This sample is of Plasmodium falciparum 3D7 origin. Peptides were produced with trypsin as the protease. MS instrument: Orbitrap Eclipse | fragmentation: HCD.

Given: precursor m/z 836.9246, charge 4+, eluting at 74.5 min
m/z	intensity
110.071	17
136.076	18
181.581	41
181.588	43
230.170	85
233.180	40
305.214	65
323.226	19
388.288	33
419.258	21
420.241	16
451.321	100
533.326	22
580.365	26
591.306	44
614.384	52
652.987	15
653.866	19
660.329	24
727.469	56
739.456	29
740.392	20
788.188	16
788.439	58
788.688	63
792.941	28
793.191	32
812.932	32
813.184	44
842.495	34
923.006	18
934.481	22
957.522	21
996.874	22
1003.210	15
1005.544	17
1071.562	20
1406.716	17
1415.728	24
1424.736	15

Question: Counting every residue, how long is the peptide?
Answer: A total of 18 residues.

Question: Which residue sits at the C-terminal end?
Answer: K (lysine).

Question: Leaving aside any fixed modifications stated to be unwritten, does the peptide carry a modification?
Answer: Affirmative: a TMTpro tag on the N-terminus, phosphorylation on S4, a TMTpro tag on K6, phosphorylation on S10, a TMTpro tag on K12 and a TMTpro tag on K18.

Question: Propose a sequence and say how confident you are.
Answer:
1. (+304.21)-NGDS(+79.97)VK(+304.21)NGDS(+79.97)VK(+304.21)NDDIYK(+304.21) (very high, 99%)

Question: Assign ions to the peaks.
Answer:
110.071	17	n/a
136.076	18	immonium Y
181.581	41	n/a
181.588	43	n/a
230.170	85	n/a
233.180	40	n/a
305.214	65	whole tag
323.226	19	n/a
388.288	33	n/a
419.258	21	b1
420.241	16	n/a
451.321	100	y1
533.326	22	n/a
580.365	26	n/a
591.306	44	b3
614.384	52	y2
652.987	15	n/a
653.866	19	n/a
660.329	24	b4-H3PO4
727.469	56	y3
739.456	29	n/a
740.392	20	n/a
788.188	16	n/a
788.439	58	n/a
788.688	63	n/a
792.941	28	n/a
793.191	32	n/a
812.932	32	n/a
813.184	44	n/a
842.495	34	y4
923.006	18	n/a
934.481	22	n/a
957.522	21	y5
996.874	22	n/a
1003.210	15	n/a
1005.544	17	n/a
1071.562	20	y6
1406.716	17	n/a
1415.728	24	n/a
1424.736	15	n/a

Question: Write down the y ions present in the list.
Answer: y1, y2, y3, y4, y5 and y6.

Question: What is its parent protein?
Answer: Probable cytosolic iron-sulfur protein assembly protein CIAO1 homolog (PF3D7_1209400, Q8I5V5), residues 228 to 245.

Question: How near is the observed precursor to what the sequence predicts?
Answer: Calculated m/z: 836.9284; error: -4.5 ppm.

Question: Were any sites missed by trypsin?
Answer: Yes; the enzyme missed 2, after K6 and K12.